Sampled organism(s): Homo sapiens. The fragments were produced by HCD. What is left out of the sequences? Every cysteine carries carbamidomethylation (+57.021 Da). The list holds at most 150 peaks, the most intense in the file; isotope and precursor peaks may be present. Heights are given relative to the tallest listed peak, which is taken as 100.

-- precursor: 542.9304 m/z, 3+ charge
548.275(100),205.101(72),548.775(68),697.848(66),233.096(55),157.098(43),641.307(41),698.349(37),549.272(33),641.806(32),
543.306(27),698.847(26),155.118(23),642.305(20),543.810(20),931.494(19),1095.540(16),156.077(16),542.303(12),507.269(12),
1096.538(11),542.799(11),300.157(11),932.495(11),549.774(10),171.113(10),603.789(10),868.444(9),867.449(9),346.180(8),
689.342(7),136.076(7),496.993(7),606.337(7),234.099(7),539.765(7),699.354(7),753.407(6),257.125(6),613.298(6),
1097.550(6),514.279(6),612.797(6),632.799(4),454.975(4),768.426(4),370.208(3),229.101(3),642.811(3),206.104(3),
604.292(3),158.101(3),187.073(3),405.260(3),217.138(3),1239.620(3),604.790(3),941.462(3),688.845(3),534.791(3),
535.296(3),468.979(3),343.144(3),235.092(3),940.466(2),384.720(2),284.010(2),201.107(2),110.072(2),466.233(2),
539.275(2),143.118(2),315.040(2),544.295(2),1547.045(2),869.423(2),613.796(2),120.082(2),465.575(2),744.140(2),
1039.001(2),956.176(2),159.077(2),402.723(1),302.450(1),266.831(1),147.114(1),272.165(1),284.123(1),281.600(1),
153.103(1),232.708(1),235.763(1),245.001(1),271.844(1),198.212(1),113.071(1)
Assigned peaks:
ion	m/z
y1	156.08
y2	257.13
y3	370.21
y4	507.27
y5	606.34
y6	753.41
y7	867.45
y9	1095.54
y9²⁺	548.28
y10²⁺	612.80
y11²⁺	641.31
y12²⁺	697.85
b2	233.10
b3	346.18
y9-H2O²⁺	539.28
y9-NH3²⁺	539.77
y10-H2O²⁺	603.79
y11-NH3²⁺	632.80
y12-H2O²⁺	688.85
y12-NH3²⁺	689.34
a2	205.10
internal IG-CO	143.12
internal GE-CO	159.08
internal IG	171.11
internal GE	187.07
internal PM-CO	201.11
internal PM	229.10
internal GEP	284.12
internal IGE	300.16
internal PMN	343.14
imm. H	110.07
imm. F	120.08
a2 iso1	206.10
b2 iso1	234.10
y9²⁺ iso1	548.78
y9²⁺ iso2	549.27
y9²⁺ iso3	549.77
y10-H2O²⁺ iso1	604.29
y10-H2O²⁺ iso2	604.79
y10²⁺ iso1	613.30
y10²⁺ iso2	613.80
y11²⁺ iso1	641.81
y11²⁺ iso2	642.31
y11²⁺ iso3	642.81
y12²⁺ iso1	698.35
y12²⁺ iso2	698.85
y12²⁺ iso3	699.35
y9 iso1	1096.54
y9 iso2	1097.55
What it could be:
* TMIGEPMNFVHLTH (prob. 0.99)
Modified residues: none; Matched intensity: 74%; Order not fixed by the main ion series: T1-M2, P6-M7